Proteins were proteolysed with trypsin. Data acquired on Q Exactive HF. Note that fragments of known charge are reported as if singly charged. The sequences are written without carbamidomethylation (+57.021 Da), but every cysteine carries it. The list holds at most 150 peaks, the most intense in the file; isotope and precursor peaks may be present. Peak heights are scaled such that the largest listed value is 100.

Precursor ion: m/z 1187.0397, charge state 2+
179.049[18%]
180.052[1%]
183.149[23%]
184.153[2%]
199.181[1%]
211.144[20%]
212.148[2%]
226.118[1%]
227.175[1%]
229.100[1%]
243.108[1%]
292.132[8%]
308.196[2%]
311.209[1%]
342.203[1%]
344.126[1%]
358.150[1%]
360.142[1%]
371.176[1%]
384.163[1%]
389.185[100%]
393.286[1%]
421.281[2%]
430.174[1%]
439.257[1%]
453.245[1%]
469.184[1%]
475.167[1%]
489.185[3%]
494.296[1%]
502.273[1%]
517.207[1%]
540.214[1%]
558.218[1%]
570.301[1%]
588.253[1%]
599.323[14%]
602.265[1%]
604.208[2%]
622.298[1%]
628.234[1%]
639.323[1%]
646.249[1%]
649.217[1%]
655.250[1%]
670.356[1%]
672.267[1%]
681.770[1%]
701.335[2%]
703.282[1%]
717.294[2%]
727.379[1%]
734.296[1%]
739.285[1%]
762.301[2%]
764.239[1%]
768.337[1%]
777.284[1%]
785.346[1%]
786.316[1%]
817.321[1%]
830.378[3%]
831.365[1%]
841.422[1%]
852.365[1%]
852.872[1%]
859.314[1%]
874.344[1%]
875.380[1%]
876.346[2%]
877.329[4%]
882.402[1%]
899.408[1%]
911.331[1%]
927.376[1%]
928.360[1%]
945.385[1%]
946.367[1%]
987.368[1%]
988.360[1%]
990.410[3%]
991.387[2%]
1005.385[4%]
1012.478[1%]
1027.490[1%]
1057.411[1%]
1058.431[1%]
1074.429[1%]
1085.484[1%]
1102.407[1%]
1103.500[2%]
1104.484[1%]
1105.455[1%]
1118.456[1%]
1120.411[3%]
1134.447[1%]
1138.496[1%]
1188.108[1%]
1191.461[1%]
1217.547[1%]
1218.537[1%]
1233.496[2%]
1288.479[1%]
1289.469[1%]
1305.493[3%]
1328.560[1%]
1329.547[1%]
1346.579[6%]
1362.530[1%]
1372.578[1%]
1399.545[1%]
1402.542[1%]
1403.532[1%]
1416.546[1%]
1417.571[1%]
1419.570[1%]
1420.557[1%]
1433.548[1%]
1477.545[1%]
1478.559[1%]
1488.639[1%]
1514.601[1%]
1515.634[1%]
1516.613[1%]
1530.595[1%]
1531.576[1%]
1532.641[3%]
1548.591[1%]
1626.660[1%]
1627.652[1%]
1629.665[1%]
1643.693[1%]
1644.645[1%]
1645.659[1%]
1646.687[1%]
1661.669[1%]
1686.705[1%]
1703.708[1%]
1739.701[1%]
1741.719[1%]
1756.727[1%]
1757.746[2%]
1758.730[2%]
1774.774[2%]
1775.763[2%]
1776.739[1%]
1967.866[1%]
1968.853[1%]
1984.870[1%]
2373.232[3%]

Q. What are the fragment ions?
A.
y1 +C	179.049
y2 +I	292.132
y3 +P	389.185
y4 +I	502.273
y5 +P	599.323
y6 +A	670.356
y7 +G	727.379
y8 +N	841.422
y9 +W	1027.490
b2 +II	227.175
b3 +D	342.203
b4 +P	439.257
b5 +M	570.301
b6 +M	701.335
b7 +E	830.378
b8 +C	990.410
b9 +L	1103.500
b10 +N	1217.547
b11 +E	1346.579
b12 +W	1532.641
b13 +N	1646.687
b14 +G	1703.708
b15 +A	1774.774
y3-H2O	371.176
b9-H2O	1085.484
b11-H2O	1328.560
b11-NH3	1329.547
b12-NH3	1515.634
b13-NH3	1629.665
b14-NH3	1686.705
b15-H2O	1756.727
b15-NH3	1757.746
b17-NH3	1967.866
a2	199.181
internal PI-CO	183.149
internal PI	211.144
internal GAP	226.118
internal PM	229.100
internal NGA	243.108
internal PIP	308.196
internal DPM	344.126
internal WNG	358.150
internal PMM	360.142
internal PIPI	421.281
internal NEW	430.174
internal DPMM	475.167
internal PMME	489.185
internal ECLN	517.207
internal PMMEC	649.217
internal PMMECL	762.301
y1 M+1	180.052
internal PI-CO M+1	184.153
internal PI M+1	212.148
b15 M+1	1775.763
b17-NH3 M+1	1968.853

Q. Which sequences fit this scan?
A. IIDPMMECLNEWNGAPIPIC (firm)

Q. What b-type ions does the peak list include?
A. b2, b3, b4, b5, b6, b7, b8, b9, b10, b11, b12, b13, b14 and b15.

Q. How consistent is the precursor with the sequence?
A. The computed m/z is 1187.0409; the error is therefore -1.0 ppm.

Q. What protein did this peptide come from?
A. Phenylalanine ammonia-lyase 1 (PAL1, P35510), residues 706 to 725; the same sequence is also encoded elsewhere (other genes: 1).

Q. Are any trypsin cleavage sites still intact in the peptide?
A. No.